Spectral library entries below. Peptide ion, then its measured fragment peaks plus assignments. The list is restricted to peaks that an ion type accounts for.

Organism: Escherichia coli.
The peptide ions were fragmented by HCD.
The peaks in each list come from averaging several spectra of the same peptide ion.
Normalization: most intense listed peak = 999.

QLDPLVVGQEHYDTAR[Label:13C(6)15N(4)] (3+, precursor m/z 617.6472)
101.071 291 a1
102.055 98 imm E
110.071 999 imm H
136.075 398 imm Y
171.149 186 internal VV-CO
183.149 783 internal PL-CO
185.092 185 internal DP-CO
185.127 787 y1
185.164 156 internal LV-CO
186.087 125 internal GQ
199.144 88 internal VV
211.143 707 internal PL
213.086 224 internal DP
213.159 104 internal LV
214.154 340 a2
224.139 166 b2-H2O
225.123 245 b2-NH3
242.149 80 b2
249.098 95 internal EH-H2O
256.164 119 y2
267.108 92 internal EH
273.134 61 internal HY-CO
285.155 78 internal VGQ
301.129 86 internal HY
310.212 216 internal PLV
339.165 405 b3-H2O
340.149 89 b3-NH3
357.211 717 y3
386.683 166 y6(2+)
425.238 73 internal DPLV
436.218 89 b4-H2O
437.201 171 b4-NH3
452.187 78 internal GQEH
472.238 257 y4
543.744 187 y9(2+)
549.302 149 b5-H2O
593.279 121 y10(2+)
635.300 509 y5
648.371 88 b6-H2O
772.359 478 y6
883.386 62 y7-H2O
901.401 224 y7
1029.457 61 y8
1086.478 475 y9
1185.549 322 y10
1284.613 94 y11
Match probability: 99%

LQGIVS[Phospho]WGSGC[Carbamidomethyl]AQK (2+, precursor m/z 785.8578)
129.102 45 y1-H2O
130.086 30 y1-NH3
147.113 48 y1
202.082 22 internal GSG
214.154 52 a2
225.123 179 b2-NH3
242.150 666 b2
257.160 34 y2-H2O
258.144 62 y2-NH3
270.181 100 internal GIV
271.175 49 a3
275.171 46 y2
281.160 46 b3-H2O
282.145 89 b3-NH3
299.171 999 b3
305.091 15 internal SGC[Carbamidomethyl]
346.208 67 y3
376.127 14 internal SGC[Carbamidomethyl]A
384.260 284 a4
398.239 100 internal QGIV
412.255 128 b4
483.328 52 a5
506.238 40 y4
511.325 14 b5
632.280 31 y6-H2O
633.269 19 y6-NH3
650.292 808 y6
Match probability: 98%